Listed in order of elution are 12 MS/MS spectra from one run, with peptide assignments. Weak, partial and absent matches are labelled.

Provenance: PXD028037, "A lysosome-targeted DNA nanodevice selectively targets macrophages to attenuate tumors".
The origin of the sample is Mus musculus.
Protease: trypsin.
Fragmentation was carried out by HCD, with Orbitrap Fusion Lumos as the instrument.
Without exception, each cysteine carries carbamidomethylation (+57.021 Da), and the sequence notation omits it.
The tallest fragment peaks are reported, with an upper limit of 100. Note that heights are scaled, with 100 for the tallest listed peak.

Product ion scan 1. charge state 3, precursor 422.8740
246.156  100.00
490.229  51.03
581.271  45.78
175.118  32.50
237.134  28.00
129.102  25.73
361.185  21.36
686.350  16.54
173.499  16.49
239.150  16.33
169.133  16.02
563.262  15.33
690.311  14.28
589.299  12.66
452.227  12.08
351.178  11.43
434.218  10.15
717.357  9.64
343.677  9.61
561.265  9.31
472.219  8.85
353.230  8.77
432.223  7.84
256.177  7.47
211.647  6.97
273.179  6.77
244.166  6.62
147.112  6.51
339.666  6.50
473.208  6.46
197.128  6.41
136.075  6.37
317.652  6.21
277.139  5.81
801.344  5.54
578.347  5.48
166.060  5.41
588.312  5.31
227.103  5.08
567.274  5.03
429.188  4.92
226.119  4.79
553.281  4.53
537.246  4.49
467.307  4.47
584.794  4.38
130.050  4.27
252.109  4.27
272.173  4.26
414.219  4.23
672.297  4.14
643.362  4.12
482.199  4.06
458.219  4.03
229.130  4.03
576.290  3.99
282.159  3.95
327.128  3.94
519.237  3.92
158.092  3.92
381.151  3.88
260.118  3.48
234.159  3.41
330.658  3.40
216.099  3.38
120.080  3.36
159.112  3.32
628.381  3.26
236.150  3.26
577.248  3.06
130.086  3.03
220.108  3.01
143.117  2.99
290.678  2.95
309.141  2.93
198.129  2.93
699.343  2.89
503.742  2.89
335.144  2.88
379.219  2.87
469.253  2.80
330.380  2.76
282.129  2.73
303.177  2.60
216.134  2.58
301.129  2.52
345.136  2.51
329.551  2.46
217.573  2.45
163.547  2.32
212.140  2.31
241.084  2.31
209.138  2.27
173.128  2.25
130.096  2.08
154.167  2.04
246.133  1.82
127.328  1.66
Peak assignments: y1-NH3 = 158.092, PV-CO internal = 169.133, y1 = 175.118, PV internal = 197.128, a2 = 209.138, NT internal = 216.099, EP internal = 227.103, y2-NH3 = 229.130, b2 = 237.134, y2 = 246.156, HN internal = 252.109, b5-H2O^2 = 282.129, b6-H2O^2 = 330.658, b6^2 = 339.666, y6^2 = 343.677, b3 = 351.178, y3 = 361.185, b4-H2O = 434.218, b4 = 452.227, y4-H2O = 472.219, y4-NH3 = 473.208, HNTE internal = 482.199, y4 = 490.229, b5-H2O = 563.262, b5 = 581.271, y5 = 589.299, y6 = 686.350
First choice: VHNTEPVEN[Deamidated]AR [very high, 99%]

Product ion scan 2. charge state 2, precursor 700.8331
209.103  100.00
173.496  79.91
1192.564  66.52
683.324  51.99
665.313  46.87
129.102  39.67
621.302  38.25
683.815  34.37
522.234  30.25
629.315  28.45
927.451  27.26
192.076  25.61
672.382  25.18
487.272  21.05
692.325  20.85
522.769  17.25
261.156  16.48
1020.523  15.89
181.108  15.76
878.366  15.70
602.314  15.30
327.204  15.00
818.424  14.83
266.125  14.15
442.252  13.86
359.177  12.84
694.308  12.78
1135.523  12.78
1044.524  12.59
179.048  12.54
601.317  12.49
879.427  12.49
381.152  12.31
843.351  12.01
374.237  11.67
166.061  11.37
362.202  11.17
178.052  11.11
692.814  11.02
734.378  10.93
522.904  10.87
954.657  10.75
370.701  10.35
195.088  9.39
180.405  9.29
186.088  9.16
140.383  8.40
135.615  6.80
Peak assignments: y1-H2O = 129.102, a2 = 181.108, AN internal = 186.088, HG internal = 195.088, b2 = 209.103, b3 = 266.125, y3 = 362.202, b4 = 381.152, y4 = 522.234, y5 = 621.302, y12^2 = 665.313, precursor-NH3^2 = 692.325, y6 = 734.378, b9 = 879.427, y9 = 1020.523, y11 = 1192.564
First choice: AHGDANTIVCNTK [very high, 99%]

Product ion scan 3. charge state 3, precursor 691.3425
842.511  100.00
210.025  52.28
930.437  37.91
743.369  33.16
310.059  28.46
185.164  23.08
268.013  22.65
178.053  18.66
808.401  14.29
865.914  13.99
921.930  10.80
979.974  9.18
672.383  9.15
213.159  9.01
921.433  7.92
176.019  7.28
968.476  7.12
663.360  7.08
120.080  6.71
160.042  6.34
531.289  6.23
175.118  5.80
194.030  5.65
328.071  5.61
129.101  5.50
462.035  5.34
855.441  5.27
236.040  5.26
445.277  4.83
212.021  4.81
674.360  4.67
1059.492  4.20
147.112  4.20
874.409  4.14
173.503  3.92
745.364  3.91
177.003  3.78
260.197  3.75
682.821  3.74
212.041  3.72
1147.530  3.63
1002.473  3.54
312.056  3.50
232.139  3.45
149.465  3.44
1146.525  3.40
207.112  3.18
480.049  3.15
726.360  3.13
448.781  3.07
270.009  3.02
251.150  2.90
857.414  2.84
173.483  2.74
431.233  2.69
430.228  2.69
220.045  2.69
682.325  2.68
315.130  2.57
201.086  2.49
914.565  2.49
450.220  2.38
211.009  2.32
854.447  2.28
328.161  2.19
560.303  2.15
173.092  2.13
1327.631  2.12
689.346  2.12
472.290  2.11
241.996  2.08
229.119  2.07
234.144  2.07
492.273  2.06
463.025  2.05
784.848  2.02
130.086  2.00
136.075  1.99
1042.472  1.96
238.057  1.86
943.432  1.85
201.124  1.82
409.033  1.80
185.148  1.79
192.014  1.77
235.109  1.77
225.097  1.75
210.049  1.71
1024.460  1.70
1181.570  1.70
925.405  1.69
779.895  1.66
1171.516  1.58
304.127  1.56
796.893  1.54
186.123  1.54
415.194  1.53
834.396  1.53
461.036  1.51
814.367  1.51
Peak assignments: y1-H2O = 129.101, y1-NH3 = 130.086, y1 = 147.112, a2 = 185.164, b2 = 213.159, y2 = 260.197, GQE internal = 315.130, y4 = 445.277, y5 = 560.303, y6 = 689.346, y13^2 = 779.895, y14^2 = 808.401, b14^2 = 814.367, y15^2 = 865.914, y16-H2O^2 = 921.433, y16-NH3^2 = 921.930, y16^2 = 930.437, y17^2 = 979.974
First choice: IVEN[Deamidated]GQERVEVEEDGQLK [very high, 99%]

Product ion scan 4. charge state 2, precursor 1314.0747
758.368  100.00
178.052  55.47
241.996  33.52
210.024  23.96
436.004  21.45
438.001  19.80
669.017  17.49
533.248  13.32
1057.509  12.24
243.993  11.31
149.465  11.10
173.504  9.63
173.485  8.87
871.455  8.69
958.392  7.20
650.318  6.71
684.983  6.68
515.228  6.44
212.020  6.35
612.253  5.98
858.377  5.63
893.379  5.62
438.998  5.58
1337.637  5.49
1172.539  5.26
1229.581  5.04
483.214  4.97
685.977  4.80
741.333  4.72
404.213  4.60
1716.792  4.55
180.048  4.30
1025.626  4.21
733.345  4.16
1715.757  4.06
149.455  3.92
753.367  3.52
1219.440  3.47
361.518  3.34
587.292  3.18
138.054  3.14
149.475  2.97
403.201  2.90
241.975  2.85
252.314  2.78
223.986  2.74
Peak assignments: y3 = 404.213, y4 = 533.248, b7 = 650.318, b8-H2O = 733.345, y6-NH3 = 741.333, y6 = 758.368, y15^2 = 858.377, y7 = 871.455, b9-H2O = 893.379, y9 = 1057.509, y10 = 1172.539, y11 = 1229.581, y15 = 1715.757
First choice: AASSSFVTCPTCQGN[Deamidated]GEIPQEQEK picked at isotope +1 [high, 90%]

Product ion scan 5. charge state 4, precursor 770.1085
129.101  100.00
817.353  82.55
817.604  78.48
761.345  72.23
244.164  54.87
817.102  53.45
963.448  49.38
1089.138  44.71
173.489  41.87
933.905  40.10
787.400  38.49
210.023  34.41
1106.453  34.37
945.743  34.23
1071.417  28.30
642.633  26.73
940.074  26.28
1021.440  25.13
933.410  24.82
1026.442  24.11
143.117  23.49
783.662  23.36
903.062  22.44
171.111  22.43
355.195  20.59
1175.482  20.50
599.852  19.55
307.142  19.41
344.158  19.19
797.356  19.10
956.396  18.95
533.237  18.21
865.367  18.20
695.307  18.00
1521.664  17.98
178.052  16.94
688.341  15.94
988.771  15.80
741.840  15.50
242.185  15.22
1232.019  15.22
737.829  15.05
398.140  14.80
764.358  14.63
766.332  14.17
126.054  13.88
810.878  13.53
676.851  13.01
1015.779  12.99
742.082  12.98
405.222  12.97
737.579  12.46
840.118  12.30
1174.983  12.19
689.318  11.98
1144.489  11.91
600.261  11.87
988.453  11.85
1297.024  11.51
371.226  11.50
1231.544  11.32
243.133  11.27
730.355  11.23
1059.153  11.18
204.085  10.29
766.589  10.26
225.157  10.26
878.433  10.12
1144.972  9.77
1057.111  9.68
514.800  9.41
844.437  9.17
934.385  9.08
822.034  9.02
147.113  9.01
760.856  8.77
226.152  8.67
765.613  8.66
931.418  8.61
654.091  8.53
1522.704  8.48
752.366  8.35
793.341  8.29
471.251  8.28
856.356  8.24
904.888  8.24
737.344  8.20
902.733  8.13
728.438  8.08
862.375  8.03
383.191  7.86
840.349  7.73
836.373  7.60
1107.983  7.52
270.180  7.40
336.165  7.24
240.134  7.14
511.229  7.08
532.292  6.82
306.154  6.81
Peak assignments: y1-H2O = 129.101, y1 = 147.113, b2-NH3 = 225.157, y2-H2O = 226.152, b2 = 242.185, y2 = 244.164, y3-H2O = 355.195, b3 = 371.226, y4 = 533.237, y11^2 = 689.318, b6 = 728.438, precursor-NH3^4 = 765.613, y19^3 = 783.662, y13^2 = 797.356, y22^3 = 902.733, y22^3 iso1 = 903.062, y15^2 = 904.888, y16^2 = 933.410, y16^2 iso1 = 933.905, y23^3 = 945.743, y24^3 = 988.453, y17^2 = 1026.442, y18^2 = 1106.453, y19^2 = 1174.983, y19^2 iso1 = 1175.482, y20^2 = 1231.544
First choice: LKELMIHCWGSQSENRPSFQDCEPK picked at isotope +1 [very high, 99%]

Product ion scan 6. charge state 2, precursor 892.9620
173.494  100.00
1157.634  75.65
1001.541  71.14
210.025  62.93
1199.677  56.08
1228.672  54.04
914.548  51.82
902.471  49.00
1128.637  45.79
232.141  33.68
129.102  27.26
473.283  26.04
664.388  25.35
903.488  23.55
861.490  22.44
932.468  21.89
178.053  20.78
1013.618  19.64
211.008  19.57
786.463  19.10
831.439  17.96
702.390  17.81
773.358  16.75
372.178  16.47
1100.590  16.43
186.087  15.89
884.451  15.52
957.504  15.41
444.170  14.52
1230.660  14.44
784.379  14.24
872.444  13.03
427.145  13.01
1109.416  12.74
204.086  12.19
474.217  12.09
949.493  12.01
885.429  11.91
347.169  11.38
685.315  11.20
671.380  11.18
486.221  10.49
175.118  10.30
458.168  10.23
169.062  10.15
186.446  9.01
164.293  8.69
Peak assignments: b2-NH3 = 169.062, y1 = 175.118, b2 = 186.087, y2 = 232.141, y3 = 347.169, EEL internal = 372.178, b4-NH3 = 427.145, b4 = 444.170, NEEL internal = 486.221, y13^2 = 671.380, b7 = 685.315, y6 = 702.390, b8 = 784.379, y7 = 831.439, precursor-NH3^2 = 884.451, y8-NH3 = 885.429, y8 = 902.471, y9 = 1001.541, y10 = 1100.590, y11 = 1157.634, y12 = 1228.672
First choice: ANEELAGVVAEVQKN[Deamidated]GR [very high, 98%]

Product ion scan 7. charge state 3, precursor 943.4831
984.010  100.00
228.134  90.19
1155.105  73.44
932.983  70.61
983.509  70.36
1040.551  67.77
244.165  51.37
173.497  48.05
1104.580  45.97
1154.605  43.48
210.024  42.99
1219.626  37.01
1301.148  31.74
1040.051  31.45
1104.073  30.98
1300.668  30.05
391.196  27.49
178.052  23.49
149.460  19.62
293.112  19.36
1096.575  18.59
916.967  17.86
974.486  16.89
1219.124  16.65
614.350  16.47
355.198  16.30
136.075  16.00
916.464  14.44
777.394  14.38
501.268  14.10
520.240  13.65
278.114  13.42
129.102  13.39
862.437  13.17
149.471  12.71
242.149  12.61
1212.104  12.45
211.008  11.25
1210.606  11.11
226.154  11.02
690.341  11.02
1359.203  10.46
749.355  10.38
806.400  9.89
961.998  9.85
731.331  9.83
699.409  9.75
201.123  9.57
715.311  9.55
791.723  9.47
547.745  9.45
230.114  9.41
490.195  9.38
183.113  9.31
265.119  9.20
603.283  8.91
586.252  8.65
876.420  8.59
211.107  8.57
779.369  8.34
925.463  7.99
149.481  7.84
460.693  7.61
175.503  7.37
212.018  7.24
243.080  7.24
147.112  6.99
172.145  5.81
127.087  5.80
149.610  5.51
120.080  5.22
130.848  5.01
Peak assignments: y1-H2O = 129.102, imm Y = 136.075, y1 = 147.112, b2-NH3 = 211.107, y2-H2O = 226.154, b2 = 228.134, TQ internal = 230.114, QI internal = 242.149, y2 = 244.165, YE-CO internal = 265.119, NY internal = 278.114, YE internal = 293.112, y3-H2O = 355.198, b3 = 391.196, y4 = 501.268, b4 = 520.240, b5-H2O = 603.283, y5 = 614.350, b6-H2O = 731.331, b6 = 749.355, y14^2 = 806.400, b7 = 862.437, y16^2 = 932.983, b17-H2O^2 = 961.998, y8 = 974.486, y17^2 = 983.509, y17^2 iso1 = 984.010, y18^2 = 1040.051, y18^2 iso1 = 1040.551, y19^2 = 1104.073, y19^2 iso1 = 1104.580, y20^2 = 1154.605, y20^2 iso1 = 1155.105, y21-NH3^2 = 1210.606, y21^2 = 1219.124, y21^2 iso1 = 1219.626, y22^2 = 1300.668
First choice: INYETQITPRPQPESVSCILQEPK picked at isotope +1 [very high, 99%]

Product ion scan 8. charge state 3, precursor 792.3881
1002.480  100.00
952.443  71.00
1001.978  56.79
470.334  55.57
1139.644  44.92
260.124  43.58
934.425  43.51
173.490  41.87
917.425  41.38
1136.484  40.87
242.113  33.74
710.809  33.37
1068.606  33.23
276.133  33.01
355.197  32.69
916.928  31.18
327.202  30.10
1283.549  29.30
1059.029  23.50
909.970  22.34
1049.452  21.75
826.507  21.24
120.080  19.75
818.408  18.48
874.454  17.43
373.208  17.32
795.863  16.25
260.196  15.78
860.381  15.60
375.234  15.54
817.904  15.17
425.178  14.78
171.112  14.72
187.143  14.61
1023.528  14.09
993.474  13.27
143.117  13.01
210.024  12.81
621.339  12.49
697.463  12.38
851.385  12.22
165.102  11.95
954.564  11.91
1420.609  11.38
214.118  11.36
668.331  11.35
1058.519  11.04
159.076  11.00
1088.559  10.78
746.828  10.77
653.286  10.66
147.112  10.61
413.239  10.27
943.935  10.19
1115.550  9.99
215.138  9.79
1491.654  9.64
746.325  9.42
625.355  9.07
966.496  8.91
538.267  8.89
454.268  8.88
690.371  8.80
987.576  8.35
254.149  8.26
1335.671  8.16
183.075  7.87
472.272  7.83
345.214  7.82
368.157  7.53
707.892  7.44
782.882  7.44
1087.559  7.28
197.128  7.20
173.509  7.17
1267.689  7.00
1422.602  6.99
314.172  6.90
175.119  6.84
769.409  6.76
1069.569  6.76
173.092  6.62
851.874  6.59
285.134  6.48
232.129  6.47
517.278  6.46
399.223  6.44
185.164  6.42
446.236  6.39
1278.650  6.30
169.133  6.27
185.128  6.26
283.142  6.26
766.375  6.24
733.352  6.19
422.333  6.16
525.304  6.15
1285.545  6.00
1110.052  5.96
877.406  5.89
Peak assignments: imm F = 120.080, b2 = 159.076, y1 = 175.119, a3 = 232.129, b3-H2O = 242.113, b3 = 260.124, ALE internal = 314.172, a4 = 345.214, b4-H2O = 355.197, b4 = 373.208, y3 = 375.234, VALE internal = 413.239, b5-H2O = 454.268, b5 = 472.272, b6-H2O = 525.304, y13^2 = 710.809, y14^2 = 746.325, y14^2 iso1 = 746.828, y15^2 = 795.863, y16-H2O^2 = 851.385, y16-NH3^2 = 851.874, y16^2 = 860.381, y8 = 877.406, y17^2 = 916.928, y17^2 iso1 = 917.425, y9 = 934.425, y18-NH3^2 = 943.935, y18^2 = 952.443, y19-NH3^2 = 993.474, y19^2 = 1001.978, y19^2 iso1 = 1002.480, y10 = 1049.452, y20^2 = 1058.519, y20^2 iso1 = 1059.029, y11 = 1136.484, y12 = 1283.549, y13 = 1420.609, y14 = 1491.654
First choice: TGTIVALEVAHFSN[Deamidated]GGNSEDLSR [very high, 99%]

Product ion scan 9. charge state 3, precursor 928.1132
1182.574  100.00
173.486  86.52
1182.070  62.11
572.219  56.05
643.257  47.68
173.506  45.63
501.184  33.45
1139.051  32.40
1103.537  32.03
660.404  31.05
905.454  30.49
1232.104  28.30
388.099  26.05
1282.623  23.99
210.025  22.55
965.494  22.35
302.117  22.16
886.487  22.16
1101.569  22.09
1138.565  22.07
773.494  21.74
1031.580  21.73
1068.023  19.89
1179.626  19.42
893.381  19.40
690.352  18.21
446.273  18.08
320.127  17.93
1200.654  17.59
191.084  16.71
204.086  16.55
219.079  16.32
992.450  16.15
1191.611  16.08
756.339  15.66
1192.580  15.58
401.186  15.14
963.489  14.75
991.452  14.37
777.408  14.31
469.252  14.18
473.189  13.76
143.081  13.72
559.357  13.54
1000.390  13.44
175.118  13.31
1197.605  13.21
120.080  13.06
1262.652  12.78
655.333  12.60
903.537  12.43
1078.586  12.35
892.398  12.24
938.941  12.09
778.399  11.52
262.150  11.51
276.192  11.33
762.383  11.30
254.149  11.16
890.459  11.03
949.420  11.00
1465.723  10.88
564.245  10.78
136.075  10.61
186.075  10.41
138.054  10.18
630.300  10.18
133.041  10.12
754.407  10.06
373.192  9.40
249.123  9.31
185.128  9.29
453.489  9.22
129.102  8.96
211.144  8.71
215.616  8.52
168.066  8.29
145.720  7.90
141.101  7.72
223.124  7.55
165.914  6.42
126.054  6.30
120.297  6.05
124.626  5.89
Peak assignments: imm C(cam) = 133.041, y1 = 175.118, a2 = 191.084, b2 = 219.079, y2 = 262.150, b3-H2O = 302.117, b3 = 320.127, b4-H2O = 401.186, y4 = 446.273, y5 = 559.357, b7-H2O = 630.300, y6 = 660.404, y7 = 773.494, b9 = 905.454, y17^2 = 938.941, y9 = 1031.580, y21^2 = 1138.565, y22^2 = 1182.070, y22^2 iso1 = 1182.574, y10 = 1191.611, y11 = 1262.652
First choice: SMTVSAATRPGEEMAACEELTLALSR picked at isotope +1 [very high, 99%]

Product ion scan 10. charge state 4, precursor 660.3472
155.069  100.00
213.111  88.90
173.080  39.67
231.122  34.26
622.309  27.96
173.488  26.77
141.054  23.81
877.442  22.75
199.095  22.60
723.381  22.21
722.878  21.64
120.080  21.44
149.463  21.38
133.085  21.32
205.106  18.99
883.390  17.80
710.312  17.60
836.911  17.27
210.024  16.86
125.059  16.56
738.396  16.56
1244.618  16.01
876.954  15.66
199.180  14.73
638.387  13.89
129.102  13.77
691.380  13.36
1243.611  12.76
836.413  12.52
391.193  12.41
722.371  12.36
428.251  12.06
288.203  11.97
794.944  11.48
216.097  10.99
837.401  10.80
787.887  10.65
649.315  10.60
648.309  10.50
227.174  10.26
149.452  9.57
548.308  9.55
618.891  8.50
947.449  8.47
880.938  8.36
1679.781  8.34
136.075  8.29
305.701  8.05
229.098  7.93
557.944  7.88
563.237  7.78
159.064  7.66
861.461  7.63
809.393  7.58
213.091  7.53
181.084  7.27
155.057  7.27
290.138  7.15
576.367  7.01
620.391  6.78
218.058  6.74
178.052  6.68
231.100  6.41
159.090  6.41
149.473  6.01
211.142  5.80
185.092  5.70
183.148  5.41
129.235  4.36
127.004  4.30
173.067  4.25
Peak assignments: imm F = 120.080, y3 = 391.193, b4 = 428.251, y15^3 = 557.944, y5 = 563.237, y11^2 = 622.309, b6 = 638.387, y6 = 710.312, y13^2 = 722.371, y13^2 iso1 = 722.878, y13^2 iso2 = 723.381, y14^2 = 787.887, y15^2 = 836.413, y15^2 iso1 = 836.911, y11 = 1243.611, y11 iso1 = 1244.618
First choice: GLKEPILQSPMSLPSLHVFGDTDR picked at isotope +1 [high, 85%]

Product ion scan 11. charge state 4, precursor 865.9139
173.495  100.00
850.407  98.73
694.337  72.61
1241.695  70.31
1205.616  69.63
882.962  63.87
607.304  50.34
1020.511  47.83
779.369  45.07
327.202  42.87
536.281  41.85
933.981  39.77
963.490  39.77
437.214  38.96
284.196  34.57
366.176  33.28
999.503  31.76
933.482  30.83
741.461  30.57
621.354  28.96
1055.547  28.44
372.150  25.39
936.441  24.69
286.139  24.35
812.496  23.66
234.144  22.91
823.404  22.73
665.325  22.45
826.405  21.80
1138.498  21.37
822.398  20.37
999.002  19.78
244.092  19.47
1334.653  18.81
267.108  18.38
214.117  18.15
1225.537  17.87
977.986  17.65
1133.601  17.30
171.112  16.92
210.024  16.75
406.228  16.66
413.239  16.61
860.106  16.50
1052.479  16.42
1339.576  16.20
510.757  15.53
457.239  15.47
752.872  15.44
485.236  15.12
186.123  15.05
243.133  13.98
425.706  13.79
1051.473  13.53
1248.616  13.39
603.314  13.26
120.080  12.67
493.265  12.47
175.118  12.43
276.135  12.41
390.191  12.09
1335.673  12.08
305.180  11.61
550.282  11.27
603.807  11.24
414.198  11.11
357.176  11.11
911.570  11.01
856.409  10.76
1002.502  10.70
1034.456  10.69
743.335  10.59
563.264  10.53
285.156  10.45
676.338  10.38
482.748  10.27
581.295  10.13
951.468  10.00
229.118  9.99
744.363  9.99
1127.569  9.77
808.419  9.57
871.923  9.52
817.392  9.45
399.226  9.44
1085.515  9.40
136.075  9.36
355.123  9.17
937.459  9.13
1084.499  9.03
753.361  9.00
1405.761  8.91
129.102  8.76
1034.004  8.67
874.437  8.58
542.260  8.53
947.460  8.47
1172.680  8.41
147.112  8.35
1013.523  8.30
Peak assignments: imm F = 120.080, y1-H2O = 129.102, y1 = 147.112, y2 = 234.144, y3 = 305.180, y4 = 406.228, b9^2 = 482.748, y5 = 493.265, y6 = 550.282, y7 = 607.304, y8-H2O = 676.338, y8 = 694.337, b14-H2O^2 = 744.363, b14^2 = 753.361, y9 = 822.398, y10 = 936.441, b18^2 = 947.460, y11-NH3 = 1034.456, y11 = 1051.473, y11 iso1 = 1052.479, y12 = 1138.498, y13 = 1225.537, y14 = 1339.576
First choice: [Carbamyl]-SHVAVENALGLDQQFAGLDLNSSDNQSGGSTASK [very low, 25%]

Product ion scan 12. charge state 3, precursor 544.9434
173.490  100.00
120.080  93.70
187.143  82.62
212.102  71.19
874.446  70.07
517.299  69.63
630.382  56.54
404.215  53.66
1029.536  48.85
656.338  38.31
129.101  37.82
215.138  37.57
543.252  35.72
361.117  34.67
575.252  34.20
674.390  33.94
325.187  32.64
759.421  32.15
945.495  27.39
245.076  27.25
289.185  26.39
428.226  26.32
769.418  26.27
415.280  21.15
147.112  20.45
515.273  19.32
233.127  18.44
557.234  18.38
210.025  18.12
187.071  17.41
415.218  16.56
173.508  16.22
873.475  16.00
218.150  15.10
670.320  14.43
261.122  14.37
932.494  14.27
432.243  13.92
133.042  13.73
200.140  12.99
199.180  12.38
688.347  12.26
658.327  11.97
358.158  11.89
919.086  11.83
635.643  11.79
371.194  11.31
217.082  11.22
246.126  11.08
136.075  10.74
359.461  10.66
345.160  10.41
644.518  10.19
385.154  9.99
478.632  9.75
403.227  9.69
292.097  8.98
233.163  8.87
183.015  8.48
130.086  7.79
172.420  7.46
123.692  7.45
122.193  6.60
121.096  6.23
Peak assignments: y1-H2O = 129.101, y1-NH3 = 130.086, imm C(cam) = 133.042, y1 = 147.112, a2 = 187.143, y2-H2O = 200.140, b2 = 215.138, y2 = 218.150, y3 = 289.185, CLA internal = 345.160, DEL internal = 358.158, AEC internal = 361.117, IN[Deamidated]AA internal = 371.194, y4 = 404.215, b4 = 415.218, y5 = 517.299, b5-H2O = 557.234, b5 = 575.252, y6 = 630.382, b6-H2O = 670.320, b6 = 688.347, y7 = 759.421, y8 = 874.446, y9 = 945.495
First choice: TIAECLADELIN[Deamidated]AAK [very high, 99%]